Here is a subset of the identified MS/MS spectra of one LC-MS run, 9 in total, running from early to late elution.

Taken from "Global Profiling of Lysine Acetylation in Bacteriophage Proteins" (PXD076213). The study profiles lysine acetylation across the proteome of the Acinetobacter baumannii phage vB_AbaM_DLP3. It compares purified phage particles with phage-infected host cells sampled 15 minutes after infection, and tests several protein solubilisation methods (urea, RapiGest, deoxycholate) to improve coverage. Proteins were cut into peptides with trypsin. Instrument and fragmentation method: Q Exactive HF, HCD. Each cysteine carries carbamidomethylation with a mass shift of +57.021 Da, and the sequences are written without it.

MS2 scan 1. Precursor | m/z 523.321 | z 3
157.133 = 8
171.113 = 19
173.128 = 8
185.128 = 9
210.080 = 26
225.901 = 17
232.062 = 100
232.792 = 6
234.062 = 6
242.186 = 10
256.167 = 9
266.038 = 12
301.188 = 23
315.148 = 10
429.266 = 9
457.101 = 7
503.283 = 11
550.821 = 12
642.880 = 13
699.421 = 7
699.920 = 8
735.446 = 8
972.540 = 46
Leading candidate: VAIALKPTASITTPGK
Assignment confidence: probable, 90%
Runners-up: none found
Peak labels: 972.540 y10, 301.188 y3, 171.113 b2, 642.880 y13 2+, 550.821 y11 2+, 503.283 y5, 256.167 AIA internal, 699.920 y14 2+ M+1, 699.421 y14 2+

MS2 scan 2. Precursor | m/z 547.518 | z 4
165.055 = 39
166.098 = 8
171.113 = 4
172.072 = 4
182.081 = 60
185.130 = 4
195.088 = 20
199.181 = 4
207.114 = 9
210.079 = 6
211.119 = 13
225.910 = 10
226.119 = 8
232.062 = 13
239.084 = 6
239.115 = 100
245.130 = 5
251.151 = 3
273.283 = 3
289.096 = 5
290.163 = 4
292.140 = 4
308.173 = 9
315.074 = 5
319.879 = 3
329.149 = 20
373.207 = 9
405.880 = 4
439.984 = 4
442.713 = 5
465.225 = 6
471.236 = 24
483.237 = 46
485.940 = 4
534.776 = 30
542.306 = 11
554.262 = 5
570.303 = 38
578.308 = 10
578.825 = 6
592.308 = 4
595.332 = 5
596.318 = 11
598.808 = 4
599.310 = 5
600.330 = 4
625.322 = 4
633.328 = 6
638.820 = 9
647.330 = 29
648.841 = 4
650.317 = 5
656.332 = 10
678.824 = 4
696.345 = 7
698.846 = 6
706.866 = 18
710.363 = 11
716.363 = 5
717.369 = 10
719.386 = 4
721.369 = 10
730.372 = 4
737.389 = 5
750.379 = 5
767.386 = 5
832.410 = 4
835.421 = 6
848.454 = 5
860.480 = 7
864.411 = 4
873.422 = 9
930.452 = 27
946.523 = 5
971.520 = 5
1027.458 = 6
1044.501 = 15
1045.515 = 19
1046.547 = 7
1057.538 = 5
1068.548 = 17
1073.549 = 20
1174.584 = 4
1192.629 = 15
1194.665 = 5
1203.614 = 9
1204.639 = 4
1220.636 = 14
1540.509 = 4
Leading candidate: HGLYVFNCGAPSFHLNPEK
Assignment confidence: secure, 99%
Runners-up: none found
Peak labels: 570.303 b5, 534.776 y9 2+, 471.236 b4, 195.088 b2, 1068.548 y9, 542.306 a5, 717.369 b6, 308.173 b3, 373.207 y3, 599.310 y11 2+ M+1, 737.389 y6, 600.330 y5, 598.808 y11 2+, 678.824 y12 2+, 719.386 y6-H2O, 290.163 b3-H2O

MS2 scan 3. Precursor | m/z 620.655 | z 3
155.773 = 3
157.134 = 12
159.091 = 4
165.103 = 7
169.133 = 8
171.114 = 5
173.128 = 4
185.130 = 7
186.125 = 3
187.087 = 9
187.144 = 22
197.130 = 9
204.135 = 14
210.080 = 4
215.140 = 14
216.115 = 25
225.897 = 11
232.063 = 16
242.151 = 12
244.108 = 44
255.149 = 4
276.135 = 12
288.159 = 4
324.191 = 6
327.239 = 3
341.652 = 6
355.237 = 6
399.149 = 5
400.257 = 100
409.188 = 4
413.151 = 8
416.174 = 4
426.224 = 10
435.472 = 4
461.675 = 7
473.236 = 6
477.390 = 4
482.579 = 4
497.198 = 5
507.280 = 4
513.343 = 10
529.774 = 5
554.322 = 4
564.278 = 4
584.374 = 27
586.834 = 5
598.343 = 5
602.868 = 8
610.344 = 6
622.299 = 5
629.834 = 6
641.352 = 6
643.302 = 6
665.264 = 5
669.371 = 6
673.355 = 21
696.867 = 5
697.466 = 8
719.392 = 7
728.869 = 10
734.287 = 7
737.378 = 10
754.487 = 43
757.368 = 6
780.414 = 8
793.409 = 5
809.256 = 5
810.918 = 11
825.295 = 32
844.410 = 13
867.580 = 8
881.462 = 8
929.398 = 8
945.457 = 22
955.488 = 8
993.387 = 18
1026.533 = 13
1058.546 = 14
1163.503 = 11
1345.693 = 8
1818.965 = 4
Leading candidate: AIGM(+15.99)EM(+15.99)CPALGIAIPVGK
Assignment confidence: secure, 99%
Runners-up: none found
Peak labels: 400.257 y4, 754.487 y8, 825.295 b7, 584.374 y6, 993.387 b9, 204.135 y2, 157.134 a2, 242.151 b3, 1163.503 b11, 513.343 y5, 697.466 y7, 867.580 y9, 185.130 b2, 355.237 ALGI internal, 665.264 b6, 598.343 y12 2+, 186.125 y2-H2O

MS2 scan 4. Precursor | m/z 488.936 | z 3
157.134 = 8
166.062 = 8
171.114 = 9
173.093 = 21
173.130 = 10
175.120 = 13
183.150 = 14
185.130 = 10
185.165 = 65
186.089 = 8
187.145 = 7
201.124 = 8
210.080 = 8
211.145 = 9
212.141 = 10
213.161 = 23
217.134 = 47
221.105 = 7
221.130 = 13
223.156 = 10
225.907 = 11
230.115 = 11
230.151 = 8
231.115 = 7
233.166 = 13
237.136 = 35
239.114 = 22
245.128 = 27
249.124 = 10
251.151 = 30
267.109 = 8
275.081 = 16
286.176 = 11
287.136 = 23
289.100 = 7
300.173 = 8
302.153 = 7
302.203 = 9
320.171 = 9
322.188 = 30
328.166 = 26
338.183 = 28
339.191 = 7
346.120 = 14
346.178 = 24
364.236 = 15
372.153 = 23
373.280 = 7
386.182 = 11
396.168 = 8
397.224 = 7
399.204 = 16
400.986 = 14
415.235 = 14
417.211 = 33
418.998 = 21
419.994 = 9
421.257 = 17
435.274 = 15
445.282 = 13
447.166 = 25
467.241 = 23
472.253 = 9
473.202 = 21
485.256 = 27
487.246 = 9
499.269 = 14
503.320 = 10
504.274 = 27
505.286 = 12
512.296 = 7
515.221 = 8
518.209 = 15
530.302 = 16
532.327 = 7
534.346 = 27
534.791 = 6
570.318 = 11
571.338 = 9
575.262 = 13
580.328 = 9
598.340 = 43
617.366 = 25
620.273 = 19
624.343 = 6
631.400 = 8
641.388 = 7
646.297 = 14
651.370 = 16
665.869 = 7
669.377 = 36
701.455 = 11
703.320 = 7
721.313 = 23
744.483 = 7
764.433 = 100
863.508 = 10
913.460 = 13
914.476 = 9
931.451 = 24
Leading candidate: VALHLPLTFTHES
Assignment confidence: probable, 90%
Runners-up: none found
Peak labels: 534.346 b5, 931.451 y8, 721.313 y6, 372.153 y3, 473.202 y4, 620.273 y5, 421.257 b4, 913.460 y8-H2O, 171.114 b2, 631.400 b6, 703.320 y6-H2O, 744.483 b7

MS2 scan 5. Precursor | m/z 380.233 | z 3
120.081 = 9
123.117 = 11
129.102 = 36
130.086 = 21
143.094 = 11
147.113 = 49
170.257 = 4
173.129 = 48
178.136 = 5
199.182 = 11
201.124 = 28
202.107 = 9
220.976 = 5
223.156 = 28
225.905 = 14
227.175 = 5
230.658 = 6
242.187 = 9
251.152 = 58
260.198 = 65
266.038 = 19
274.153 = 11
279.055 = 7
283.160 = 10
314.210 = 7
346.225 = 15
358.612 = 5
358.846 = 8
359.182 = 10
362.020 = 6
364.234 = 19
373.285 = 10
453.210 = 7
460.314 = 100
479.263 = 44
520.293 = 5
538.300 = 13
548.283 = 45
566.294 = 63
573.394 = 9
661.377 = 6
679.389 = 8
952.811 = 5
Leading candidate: HLLDSLSILK
Assignment confidence: secure, 99%
Runners-up: none found
Peak labels: 460.314 y4, 260.198 y2, 566.294 b5, 251.152 b2, 147.113 y1, 173.129 SL-CO internal, 548.283 b5-H2O, 479.263 b4, 129.102 y1-H2O, 201.124 SL internal, 223.156 a2, 130.086 y1-NH3, 364.234 b3, 346.225 b3-H2O, 538.300 a5, 199.182 LL-CO internal, 373.285 y3, 573.394 y5, 242.187 y2-H2O, 679.389 b6, 314.210 LSI internal, 230.658 y4 2+, 661.377 b6-H2O, 227.175 LL internal

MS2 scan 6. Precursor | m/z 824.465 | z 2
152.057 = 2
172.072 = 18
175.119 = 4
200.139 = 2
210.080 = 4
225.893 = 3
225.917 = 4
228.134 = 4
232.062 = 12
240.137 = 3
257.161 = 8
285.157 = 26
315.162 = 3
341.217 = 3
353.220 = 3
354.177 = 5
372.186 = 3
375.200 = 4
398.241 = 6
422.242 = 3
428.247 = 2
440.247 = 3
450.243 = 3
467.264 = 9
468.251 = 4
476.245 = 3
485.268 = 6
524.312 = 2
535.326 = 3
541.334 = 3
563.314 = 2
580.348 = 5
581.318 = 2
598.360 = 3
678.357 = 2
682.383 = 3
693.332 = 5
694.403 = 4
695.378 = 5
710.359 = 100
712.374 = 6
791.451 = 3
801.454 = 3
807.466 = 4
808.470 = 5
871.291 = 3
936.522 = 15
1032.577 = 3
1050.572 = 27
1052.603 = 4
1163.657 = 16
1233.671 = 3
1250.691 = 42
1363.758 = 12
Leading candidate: GNILSLNLIPHTAER
Assignment confidence: secure, 99%
Runners-up: none found
Peak labels: 710.359 y6, 1250.691 y11, 1050.572 y9, 285.157 b3, 172.072 b2, 1163.657 y10, 936.522 y8, 1363.758 y12, 467.264 b5-H2O, 257.161 a3, 398.241 b4, 485.268 b5, 808.470 b8-NH3, 693.332 y6-NH3, 695.378 b7-NH3, 580.348 b6-H2O, 468.251 b5-NH3, 807.466 b8-H2O, 375.200 y3, 175.119 y1, 228.134 NI internal, 598.360 b6, 682.383 y12 2+, 1233.671 y11-NH3, 341.217 NIL internal, 1032.577 y9-H2O, 476.245 y4, 200.139 NI-CO internal

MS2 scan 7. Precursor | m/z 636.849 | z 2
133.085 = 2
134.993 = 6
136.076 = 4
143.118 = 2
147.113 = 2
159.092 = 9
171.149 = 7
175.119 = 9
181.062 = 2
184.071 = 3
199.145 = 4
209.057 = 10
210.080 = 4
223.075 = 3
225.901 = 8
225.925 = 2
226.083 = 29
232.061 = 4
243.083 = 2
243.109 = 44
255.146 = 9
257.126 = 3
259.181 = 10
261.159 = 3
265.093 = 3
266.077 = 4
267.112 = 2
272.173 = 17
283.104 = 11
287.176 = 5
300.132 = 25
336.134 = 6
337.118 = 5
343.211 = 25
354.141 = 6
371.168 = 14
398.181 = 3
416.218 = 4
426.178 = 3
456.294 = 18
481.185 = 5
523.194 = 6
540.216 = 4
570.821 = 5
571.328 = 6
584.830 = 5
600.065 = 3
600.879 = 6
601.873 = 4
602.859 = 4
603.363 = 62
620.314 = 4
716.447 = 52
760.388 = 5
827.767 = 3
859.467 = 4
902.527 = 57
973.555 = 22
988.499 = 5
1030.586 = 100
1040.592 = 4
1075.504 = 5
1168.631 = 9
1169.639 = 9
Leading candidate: NQGAWLFIAPR
Assignment confidence: secure, 99%
Runners-up: none found
Peak labels: 1030.586 y9, 603.363 y5, 902.527 y7, 716.447 y6, 243.109 b2, 226.083 b2-NH3, 343.211 y3, 300.132 b3, 456.294 y4, 272.173 y2, 371.168 b4, 283.104 b3-NH3, 175.119 y1, 255.146 y2-NH3, 159.092 imm W, 354.141 b4-NH3, 540.216 b5-NH3, 257.126 QGA internal, 261.159 LF internal

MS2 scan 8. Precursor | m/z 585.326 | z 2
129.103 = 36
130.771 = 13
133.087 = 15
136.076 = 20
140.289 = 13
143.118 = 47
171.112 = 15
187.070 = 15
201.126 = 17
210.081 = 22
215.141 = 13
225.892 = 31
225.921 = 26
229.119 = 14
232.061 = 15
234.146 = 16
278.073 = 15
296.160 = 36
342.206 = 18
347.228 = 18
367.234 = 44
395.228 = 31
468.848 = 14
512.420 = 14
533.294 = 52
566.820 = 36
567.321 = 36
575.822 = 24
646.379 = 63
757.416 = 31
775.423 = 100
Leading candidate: (-17.03)-QIAVELGELSK
Assignment confidence: secure, 99%
Runners-up: none found
Peak labels: 775.423 y7, 646.379 y6, 533.294 y5, 143.118 AV-CO internal, 367.234 a4, 296.160 b3, 129.103 y1-H2O, 757.416 y7-H2O, 395.228 b4, 347.228 y3, 201.126 LS internal, 234.146 y2, 187.070 GE internal, 171.112 AV internal, 229.119 VE internal

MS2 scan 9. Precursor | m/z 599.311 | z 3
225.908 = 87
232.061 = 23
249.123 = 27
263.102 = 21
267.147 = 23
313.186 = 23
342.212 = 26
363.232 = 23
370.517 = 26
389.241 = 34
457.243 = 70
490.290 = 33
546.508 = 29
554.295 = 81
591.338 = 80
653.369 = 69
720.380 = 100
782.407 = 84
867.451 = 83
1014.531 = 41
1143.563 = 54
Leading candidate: NKVDPVEFFETTLEK
Assignment confidence: secure, 99%
Runners-up: none found
Peak labels: 720.380 y6, 782.407 b7, 867.451 y7, 554.295 b5, 591.338 y5, 457.243 b4, 653.369 b6, 1143.563 y9, 389.241 y3, 490.290 y4, 342.212 b3